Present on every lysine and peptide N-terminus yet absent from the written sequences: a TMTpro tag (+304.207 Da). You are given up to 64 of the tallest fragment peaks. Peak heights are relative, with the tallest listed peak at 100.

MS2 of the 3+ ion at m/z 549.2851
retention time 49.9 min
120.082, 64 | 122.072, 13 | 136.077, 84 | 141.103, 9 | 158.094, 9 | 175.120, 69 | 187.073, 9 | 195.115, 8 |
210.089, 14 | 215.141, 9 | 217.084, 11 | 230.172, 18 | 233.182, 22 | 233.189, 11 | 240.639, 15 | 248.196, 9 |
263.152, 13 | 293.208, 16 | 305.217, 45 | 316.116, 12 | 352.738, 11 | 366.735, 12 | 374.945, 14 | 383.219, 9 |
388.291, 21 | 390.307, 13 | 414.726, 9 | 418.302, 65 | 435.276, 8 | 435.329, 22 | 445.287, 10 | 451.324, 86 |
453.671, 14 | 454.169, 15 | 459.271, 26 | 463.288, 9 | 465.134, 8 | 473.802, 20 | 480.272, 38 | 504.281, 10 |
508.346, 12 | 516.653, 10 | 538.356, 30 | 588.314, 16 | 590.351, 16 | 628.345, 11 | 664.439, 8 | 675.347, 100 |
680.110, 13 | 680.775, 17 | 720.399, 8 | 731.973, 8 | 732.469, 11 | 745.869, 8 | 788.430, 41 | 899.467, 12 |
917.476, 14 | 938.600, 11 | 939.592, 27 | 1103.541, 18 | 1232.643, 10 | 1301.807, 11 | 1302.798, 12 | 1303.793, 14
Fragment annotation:
y1 175.120
y3 383.219
y4 480.272
y4^2 240.639
b1 418.302
b3 590.351
y1-NH3 158.094
a1 390.307
imm F 120.082
whole tag 305.217
Match: IGDEDGQFPAHR [90%]
Monoisotopic mass: 1644.8181 Da; Error: +9.3 ppm; Share of listed intensity explained: 26%; Bond coverage: 5 of 11; Species: Mus musculus; Residues the ladder does not order: G2-D3, E4-F8, A10-H11

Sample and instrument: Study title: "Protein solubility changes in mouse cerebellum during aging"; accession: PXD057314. The sample was obtained from Mus musculus. Experimental condition: run type: fraction series; material: cerebellum; fraction: 42. Peptides were generated by digestion with trypsin. For these measurements the instrument was Orbitrap Exploris 480 and fragmentation was done by HCD.